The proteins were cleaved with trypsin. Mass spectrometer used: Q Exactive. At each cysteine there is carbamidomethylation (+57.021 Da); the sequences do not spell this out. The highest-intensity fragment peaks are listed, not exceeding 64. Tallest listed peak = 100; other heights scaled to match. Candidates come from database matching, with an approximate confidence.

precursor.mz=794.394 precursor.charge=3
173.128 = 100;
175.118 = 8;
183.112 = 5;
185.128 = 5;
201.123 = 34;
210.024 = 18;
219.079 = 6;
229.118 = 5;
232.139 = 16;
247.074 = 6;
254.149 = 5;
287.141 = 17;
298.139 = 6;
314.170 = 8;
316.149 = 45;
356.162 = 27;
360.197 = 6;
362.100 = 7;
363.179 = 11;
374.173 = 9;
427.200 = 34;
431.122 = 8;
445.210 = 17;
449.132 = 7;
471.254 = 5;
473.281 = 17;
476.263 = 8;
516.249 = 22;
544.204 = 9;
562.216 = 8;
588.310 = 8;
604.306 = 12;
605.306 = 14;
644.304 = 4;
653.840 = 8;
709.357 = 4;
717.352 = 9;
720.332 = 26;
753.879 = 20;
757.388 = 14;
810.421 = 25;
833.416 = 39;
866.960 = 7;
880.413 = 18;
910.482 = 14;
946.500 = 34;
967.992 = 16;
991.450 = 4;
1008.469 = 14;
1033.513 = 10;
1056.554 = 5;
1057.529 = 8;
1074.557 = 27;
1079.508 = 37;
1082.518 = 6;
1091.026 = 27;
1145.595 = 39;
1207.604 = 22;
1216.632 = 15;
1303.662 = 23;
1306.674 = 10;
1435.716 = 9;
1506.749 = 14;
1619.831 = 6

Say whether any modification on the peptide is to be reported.
Modifications to report: none.

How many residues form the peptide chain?
It has 21 residues.

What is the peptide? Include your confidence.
{"SLDMDSIIAEVKAQYEDIANR": "confident"}

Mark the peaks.
173.13: a2
175.12: y1
183.11: b2-H2O
185.13: internal IA
201.12: b2
219.08: internal DM-CO
229.12: internal LD
247.07: internal DM
298.14: b3-H2O
314.17: internal IAE
316.15: b3
360.20: y3
362.10: internal DMD
449.13: internal DMDS
473.28: y4
544.20: b5-H2O
562.22: b5
588.31: y5
604.31: y10(2+)
653.84: y11(2+)
709.36: y12-H2O(2+)
717.35: y6
753.88: y13(2+)
810.42: y14(2+)
866.96: y15(2+)
880.41: y7
910.48: y16(2+)
967.99: y17(2+)
991.45: y8-NH3
1008.47: y8
1033.51: y18(2+)
1079.51: y9
1082.52: y19-NH3(2+)
1091.03: y19(2+)
1207.60: y10
1306.67: y11
1435.72: y12
1506.75: y13
1619.83: y14

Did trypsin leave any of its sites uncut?
Missed after K12; count 1.

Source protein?
Keratin, type II cytoskeletal 8 (KRT8, P05787, Homo sapiens), residues 253 to 273.

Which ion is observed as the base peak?
That peak, m/z 173.128, is a2: the first 2 residues (SL), charge 1+, minus CO.

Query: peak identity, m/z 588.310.
Assignment for m/z 588.310: y5, i.e. the last 5 residues (DIANR), charge 1+.